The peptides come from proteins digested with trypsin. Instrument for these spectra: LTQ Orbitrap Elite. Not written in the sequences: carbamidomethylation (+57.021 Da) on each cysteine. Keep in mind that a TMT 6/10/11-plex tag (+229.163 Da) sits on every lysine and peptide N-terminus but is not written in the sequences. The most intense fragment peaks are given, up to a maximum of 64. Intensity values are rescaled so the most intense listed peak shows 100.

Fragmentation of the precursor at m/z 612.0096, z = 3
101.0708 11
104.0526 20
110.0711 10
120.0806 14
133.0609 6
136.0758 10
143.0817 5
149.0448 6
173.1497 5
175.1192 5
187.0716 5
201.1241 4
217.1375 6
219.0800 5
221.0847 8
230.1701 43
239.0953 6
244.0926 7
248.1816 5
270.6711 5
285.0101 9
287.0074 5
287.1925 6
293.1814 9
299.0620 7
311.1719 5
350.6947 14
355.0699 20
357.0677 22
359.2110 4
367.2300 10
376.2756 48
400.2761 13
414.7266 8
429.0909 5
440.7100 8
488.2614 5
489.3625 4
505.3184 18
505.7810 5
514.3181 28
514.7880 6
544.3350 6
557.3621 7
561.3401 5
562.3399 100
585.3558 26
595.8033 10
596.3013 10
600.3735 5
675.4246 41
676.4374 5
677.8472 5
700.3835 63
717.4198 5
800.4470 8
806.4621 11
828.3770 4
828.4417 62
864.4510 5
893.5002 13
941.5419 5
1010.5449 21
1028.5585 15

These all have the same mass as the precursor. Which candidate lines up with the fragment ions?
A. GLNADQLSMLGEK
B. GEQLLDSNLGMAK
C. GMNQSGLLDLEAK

Answer: A
Matched ions (b and y): 13 for A, 2 for B and 3 for C.

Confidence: 0.99
Identified fragments: {"376.2756": "y1+", "505.3184": "y2+", "562.3399": "y3+", "675.4246": "y4+", "806.4621": "y5+", "893.5002": "y6+", "287.1925": "b1+", "400.2761": "b2+", "514.3181": "b3+", "585.3558": "b4+", "700.3835": "b5+", "828.4417": "b6+", "1028.5585": "b8+", "544.3350": "y3-H2O+", "1010.5449": "b8-H2O+", "557.3621": "a4+", "800.4470": "a6+", "187.0716": "int AD", "201.1241": "int LS", "219.0800": "int SM", "244.0926": "int DQ", "101.0708": "immonium Q", "104.0526": "immonium M", "230.1701": "whole tag"}